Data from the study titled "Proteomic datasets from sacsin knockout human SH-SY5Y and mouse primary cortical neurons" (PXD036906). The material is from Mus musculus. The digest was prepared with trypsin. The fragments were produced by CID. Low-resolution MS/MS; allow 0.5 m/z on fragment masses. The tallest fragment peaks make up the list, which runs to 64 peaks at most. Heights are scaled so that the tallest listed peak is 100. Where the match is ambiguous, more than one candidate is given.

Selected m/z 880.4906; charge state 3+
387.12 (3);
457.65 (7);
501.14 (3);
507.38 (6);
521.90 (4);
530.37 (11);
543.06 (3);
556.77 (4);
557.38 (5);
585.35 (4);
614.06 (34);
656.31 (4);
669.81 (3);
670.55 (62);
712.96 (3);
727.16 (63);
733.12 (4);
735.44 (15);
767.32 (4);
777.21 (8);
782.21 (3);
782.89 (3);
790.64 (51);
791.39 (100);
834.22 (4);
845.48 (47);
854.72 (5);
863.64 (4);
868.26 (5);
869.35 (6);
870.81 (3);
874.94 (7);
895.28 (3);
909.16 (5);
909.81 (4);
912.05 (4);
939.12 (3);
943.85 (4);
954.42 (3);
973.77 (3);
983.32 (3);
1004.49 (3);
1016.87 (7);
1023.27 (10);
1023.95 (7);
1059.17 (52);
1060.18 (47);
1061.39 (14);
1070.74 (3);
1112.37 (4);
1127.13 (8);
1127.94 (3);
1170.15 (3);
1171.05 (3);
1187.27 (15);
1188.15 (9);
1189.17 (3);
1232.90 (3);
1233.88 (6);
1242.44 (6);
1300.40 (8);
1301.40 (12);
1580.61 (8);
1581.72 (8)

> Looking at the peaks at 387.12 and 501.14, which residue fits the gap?
Spacing 114.02 -> asparagine (N), residue mass 114.04.

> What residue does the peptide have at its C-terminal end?
Arginine (R).

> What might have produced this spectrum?
(+229.16)-TK(+229.16)PEVVNILQPQTTMNPDR (prob. 99%)

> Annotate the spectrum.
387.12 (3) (y3);
457.65 (7) (b4²⁺);
501.14 (3) (y4);
507.38 (6) (unassigned);
521.90 (4) (unassigned);
530.37 (11) (y9²⁺);
543.06 (3) (unassigned);
556.77 (4) (b6²⁺);
557.38 (5) (unassigned);
585.35 (4) (unassigned);
614.06 (34) (b7²⁺ or y5-H2O);
656.31 (4) (unassigned);
669.81 (3) (unassigned);
670.55 (62) (b8²⁺);
712.96 (3) (unassigned);
727.16 (63) (b9²⁺);
733.12 (4) (y6);
735.44 (15) (unassigned);
767.32 (4) (b3-H2O);
777.21 (8) (unassigned);
782.21 (3) (unassigned);
782.89 (3) (unassigned);
790.64 (51) (unassigned);
791.39 (100) (b10²⁺);
834.22 (4) (y7);
845.48 (47) (unassigned);
854.72 (5) (unassigned);
863.64 (4) (unassigned);
868.26 (5) (unassigned);
869.35 (6) (unassigned);
870.81 (3) (unassigned);
874.94 (7) (unassigned);
895.28 (3) (unassigned);
909.16 (5) (unassigned);
909.81 (4) (unassigned);
912.05 (4) (unassigned);
939.12 (3) (unassigned);
943.85 (4) (unassigned);
954.42 (3) (unassigned);
973.77 (3) (unassigned);
983.32 (3) (unassigned);
1004.49 (3) (b14²⁺);
1016.87 (7) (unassigned);
1023.27 (10) (unassigned);
1023.95 (7) (unassigned);
1059.17 (52) (y9);
1060.18 (47) (unassigned);
1061.39 (14) (unassigned);
1070.74 (3) (unassigned);
1112.37 (4) (b6);
1127.13 (8) (b16²⁺);
1127.94 (3) (unassigned);
1170.15 (3) (unassigned);
1171.05 (3) (unassigned);
1187.27 (15) (y10);
1188.15 (9) (y10 isotope);
1189.17 (3) (unassigned);
1232.90 (3) (b18²⁺);
1233.88 (6) (unassigned);
1242.44 (6) (unassigned);
1300.40 (8) (y11);
1301.40 (12) (unassigned);
1580.61 (8) (b10);
1581.72 (8) (b10 isotope)

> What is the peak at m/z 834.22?
At m/z 834.22 the ion is y7, which denotes the last 7 residues (TTMNPDR), charge 1+.

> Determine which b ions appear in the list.
b4, b6, b8, b9, b10, b14, b16 and b18.

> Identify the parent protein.
RNA-binding protein Nova-2 (Nova2, A0A1W2P872), residues 111 to 129.